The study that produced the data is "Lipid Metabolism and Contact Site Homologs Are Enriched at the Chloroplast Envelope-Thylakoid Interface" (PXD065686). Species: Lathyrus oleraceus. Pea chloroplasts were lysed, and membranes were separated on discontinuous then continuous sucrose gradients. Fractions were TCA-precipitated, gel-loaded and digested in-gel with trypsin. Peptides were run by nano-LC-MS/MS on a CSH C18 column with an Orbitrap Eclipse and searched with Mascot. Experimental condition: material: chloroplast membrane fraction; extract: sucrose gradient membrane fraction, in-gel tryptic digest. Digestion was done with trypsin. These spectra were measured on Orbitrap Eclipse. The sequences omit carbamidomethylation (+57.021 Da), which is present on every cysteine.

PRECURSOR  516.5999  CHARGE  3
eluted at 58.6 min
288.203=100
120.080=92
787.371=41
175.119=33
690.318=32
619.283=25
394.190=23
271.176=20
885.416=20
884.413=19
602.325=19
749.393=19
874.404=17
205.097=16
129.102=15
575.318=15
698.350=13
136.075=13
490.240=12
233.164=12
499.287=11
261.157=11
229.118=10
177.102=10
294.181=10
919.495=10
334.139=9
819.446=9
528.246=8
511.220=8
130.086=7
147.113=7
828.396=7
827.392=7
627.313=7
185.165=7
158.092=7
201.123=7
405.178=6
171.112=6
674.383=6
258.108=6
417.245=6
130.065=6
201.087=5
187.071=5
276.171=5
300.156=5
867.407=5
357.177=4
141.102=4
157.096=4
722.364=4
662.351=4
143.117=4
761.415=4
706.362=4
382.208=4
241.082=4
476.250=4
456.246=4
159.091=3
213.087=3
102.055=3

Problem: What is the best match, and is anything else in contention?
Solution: FKAEVVSPAEWER
Match probability: 0.99

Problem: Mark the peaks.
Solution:
immonium E: 102.055
immonium F: 120.080
y1-NH3: 158.092
immonium W: 159.091
y1: 175.119
b2: 276.171
AEV internal: 300.156
y6^2: 394.190
b4: 476.250
y3: 490.240
b5: 575.318
y4: 619.283
b6: 674.383
y5: 690.318
b7: 761.415
y6: 787.371
y7: 874.404

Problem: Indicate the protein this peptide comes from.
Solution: Protein LOW PSII ACCUMULATION 1 (KIW84_030999, A0A9D5B016, Pisum sativum), residues 379 to 391.

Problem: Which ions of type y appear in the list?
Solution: y1, y3, y4, y5, y6 and y7.

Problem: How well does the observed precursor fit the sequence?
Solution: Calculated m/z 516.5999 implies an error of -0.1 ppm.